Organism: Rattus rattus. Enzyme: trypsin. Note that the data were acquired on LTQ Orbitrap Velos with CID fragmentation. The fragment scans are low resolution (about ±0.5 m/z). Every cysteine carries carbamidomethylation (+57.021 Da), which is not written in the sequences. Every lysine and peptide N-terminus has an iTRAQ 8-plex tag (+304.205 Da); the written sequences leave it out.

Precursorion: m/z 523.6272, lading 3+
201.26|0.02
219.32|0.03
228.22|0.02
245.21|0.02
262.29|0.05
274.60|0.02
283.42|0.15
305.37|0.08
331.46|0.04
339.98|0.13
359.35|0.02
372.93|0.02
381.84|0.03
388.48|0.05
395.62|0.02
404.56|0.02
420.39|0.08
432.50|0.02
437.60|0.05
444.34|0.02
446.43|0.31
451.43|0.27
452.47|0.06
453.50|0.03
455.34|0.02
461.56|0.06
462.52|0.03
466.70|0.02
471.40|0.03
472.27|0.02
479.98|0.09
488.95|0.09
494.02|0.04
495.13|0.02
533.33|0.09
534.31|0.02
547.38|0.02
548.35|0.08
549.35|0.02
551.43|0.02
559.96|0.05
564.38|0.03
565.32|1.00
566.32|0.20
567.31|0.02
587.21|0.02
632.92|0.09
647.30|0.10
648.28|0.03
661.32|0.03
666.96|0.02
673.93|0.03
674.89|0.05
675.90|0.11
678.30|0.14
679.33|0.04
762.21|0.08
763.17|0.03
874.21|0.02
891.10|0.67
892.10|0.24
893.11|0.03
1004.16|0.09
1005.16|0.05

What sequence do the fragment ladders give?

In neutral form, the 3+ precursor at m/z 523.6272 has a mass of 1567.860 Da.

y series, reading in from the C-terminus, initial value water plus a proton (19.018):
y1 451.43: +432.41 = K(+304.21)
y2 565.32: +113.89 = N
y3 678.30: +112.98 = L/I
Whole peptide (MH+) minus the last y ion: 890.57 = a gap, left open

b ions, from the N-terminus, starting at a proton (1.007):
b2 533.33: +532.32 = maybe D + L/I, or E + V, or M + P, or N + N, after taking off the terminal +304.21; order not shown
b3 647.30: +113.97 = N
b4 762.21: +114.91 = D
b5 891.10: +128.89 = E
End of the b ladder to MH+ - H2O: 659.76 = a gap, left open

So far the sequence reads (532.32 Da)NDELNK, with masses in place of the unread parts. Leu and Ile weigh the same, so both are written L.

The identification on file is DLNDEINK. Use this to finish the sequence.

- (itraq8)-DL: calculated 532.316, observed 532.32
The whole peptide comes to 1567.867 Da, against 1567.860 measured.

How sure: 0.99
What each peak is:
* 283.42 = y2++
* 339.98 = y3++
* 381.84 = b4++
* 446.43 = b5++
* 451.43 = y1
* 452.47 = y1 13C
* 533.33 = b2
* 534.31 = b2 13C
* 547.38 = y2-H2O
* 548.35 = y2-NH3
* 549.35 = y2-NH3 13C
* 559.96 = b7++
* 565.32 = y2
* 566.32 = y2 13C
* 647.30 = b3
* 648.28 = b3 13C
* 661.32 = y3-NH3
* 678.30 = y3
* 679.33 = y3 13C
* 762.21 = b4
* 763.17 = b4 13C
* 891.10 = b5
* 892.10 = b5 13C